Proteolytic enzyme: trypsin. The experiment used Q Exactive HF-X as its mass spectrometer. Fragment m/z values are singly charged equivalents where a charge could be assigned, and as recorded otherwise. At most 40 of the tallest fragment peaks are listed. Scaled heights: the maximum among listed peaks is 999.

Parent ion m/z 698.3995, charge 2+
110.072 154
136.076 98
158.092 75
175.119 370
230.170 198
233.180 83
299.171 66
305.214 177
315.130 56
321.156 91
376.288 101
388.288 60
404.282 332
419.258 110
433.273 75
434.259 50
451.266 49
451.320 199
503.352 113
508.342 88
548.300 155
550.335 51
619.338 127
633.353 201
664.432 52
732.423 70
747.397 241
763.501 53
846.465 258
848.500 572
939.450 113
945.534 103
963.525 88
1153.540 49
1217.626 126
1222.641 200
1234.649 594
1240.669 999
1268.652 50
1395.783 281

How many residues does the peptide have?
A total of 9 residues.

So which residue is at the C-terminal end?
R, arginine.

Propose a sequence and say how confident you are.
[TMTpro]-QDAQVVLYR
ID confidence: 99%

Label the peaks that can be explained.
136.076 imm. Y, 158.092 y1-NH3+, 175.119 y1+, 299.171 internal AQV, 305.214 cleaved tag, 315.130 internal DAQ, 321.156 y2-NH3+, 433.273 b1+, 451.266 y3+, 548.300 b2+, 550.335 y4+, 619.338 b3+, 747.397 b4+, 846.465 b5+, 848.500 y7+, 945.534 b6+, 963.525 y8+

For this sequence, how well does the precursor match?
Using the theoretical m/z of 698.3994, one obtains an error of +0.1 ppm.

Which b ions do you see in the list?
b1, b2, b3, b4, b5 and b6.

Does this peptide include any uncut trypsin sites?
There are none.

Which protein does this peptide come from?
DNA-dependent protein kinase catalytic subunit (PRKDC, P78527), residues 2765 to 2773.